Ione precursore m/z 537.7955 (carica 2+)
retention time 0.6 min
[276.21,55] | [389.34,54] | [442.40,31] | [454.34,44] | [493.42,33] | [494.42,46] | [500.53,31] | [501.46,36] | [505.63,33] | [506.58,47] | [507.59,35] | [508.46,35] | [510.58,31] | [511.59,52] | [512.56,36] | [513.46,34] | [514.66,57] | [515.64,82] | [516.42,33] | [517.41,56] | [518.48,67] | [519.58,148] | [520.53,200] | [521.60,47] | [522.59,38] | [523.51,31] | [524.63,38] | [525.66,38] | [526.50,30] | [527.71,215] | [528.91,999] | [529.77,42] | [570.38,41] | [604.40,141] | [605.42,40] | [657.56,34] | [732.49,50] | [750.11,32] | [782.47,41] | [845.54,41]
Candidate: QTLQSQLTR (confident)
PTMs: none | Calculated mass: 1073.5829 Da | Precursor error: -6.0 ppm | Neutral mass: 1073.576 Da | Order taken from the database: Q1-T2, T8-R9
What each peak is:
276.21  y2
389.34  y3
454.34  b4-NH3
517.41  y4
528.91  p-H2O 2+
604.40  y5
605.42  y5 M+1
732.49  y6
782.47  b7-NH3
845.54  y7

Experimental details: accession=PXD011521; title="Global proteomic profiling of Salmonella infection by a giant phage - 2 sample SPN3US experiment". The peptides result from digestion with trypsin. Spectrometer: LTQ Orbitrap Velos. The fragment scans are low resolution (about ±0.5 m/z).